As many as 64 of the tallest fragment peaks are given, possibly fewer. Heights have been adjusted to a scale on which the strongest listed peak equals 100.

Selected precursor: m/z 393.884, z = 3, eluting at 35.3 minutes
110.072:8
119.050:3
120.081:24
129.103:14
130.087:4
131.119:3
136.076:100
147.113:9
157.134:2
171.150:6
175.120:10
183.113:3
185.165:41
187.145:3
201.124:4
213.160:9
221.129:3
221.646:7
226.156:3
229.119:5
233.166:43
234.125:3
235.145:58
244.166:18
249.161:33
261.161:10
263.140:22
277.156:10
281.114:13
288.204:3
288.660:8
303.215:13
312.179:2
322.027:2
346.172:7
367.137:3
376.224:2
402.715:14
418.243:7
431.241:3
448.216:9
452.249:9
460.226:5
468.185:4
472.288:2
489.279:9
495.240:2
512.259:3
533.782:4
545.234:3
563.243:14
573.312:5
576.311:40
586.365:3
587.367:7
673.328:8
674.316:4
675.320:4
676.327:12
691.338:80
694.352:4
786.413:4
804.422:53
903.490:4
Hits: {"IYVIDSADRK": 0.99}
Modifications: none
Elemental formula: C52H86N14O17
Theoretical neutral mass: 1178.6295 Da
Protein match: ADP-ribosylation factor-like protein 3 (ARL3, P36405)
Taxon: Homo sapiens
Precursor neutral mass: 1178.630 Da
Peak annotations: 147.113 y1 | 303.215 y2 | 418.243 y3 | 489.279 y4 | 576.311 y5 | 288.660 y5++ | 691.338 y6 | 346.172 y6++ | 804.422 y7 | 402.715 y7++ | 903.490 y8 | 452.249 y8++ | 533.782 y9++ | 277.156 b2 | 376.224 b3 | 129.103 y1-H2O | 130.087 y1-NH3 | 673.328 y6-H2O | 674.316 y6-NH3 | 786.413 y7-H2O | 249.161 a2 | 185.165 int(VI-CO) | 201.124 int(ID-CO) | 213.160 int(VI) | 229.119 int(ID) | 235.145 int(YV-CO) | 263.140 int(YV) | 136.076 immonium Y

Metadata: This one is from Homo sapiens. Sample conditions: material: bladder tissue; method: LC-MS/MS, Q Exactive HF. Fragmentation = HCD.